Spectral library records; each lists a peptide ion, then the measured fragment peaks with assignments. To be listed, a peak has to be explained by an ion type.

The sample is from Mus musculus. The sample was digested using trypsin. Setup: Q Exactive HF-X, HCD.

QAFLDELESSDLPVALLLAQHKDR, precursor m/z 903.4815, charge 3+
'200.10': 39 = b(2)+
'347.17': 58 = b(3)+
'358.16': 25 = internal LDE
'555.30': 27 = y(4)+
'558.26': 25 = b(5)-NH3+
'680.91': 43 = y(12)++
'754.40': 50 = y(6)+
'867.49': 50 = y(7)+
'881.99': 32 = y(16)++
'882.50': 44 = y(16)++ isotope
'946.52': 45 = y(17)++
'1003.06': 27 = y(18)++
'1093.65': 27 = y(9)+
'1125.11': 37 = y(20)++
'1360.80': 100 = y(12)+
ID confidence: confident, 99%

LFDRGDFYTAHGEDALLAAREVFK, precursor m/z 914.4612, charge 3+
'197.13': 43 = y(3)++
'294.18': 25 = y(2)+
'662.31': 30 = b(11)++
'690.82': 26 = b(12)++
'704.34': 29 = b(6)+
'755.34': 28 = b(13)++
'778.41': 47 = y(14)++
'812.86': 83 = b(14)++
'820.47': 48 = y(7)+
'848.37': 74 = b(15)++
'908.79': 70 = precursor-NH3+++
'1110.55': 41 = b(20)++
'1186.55': 100 = b(10)+
'1224.60': 37 = b(22)++
'1232.69': 35 = y(11)+
'1418.76': 84 = y(13)+
ID confidence: confident, 99%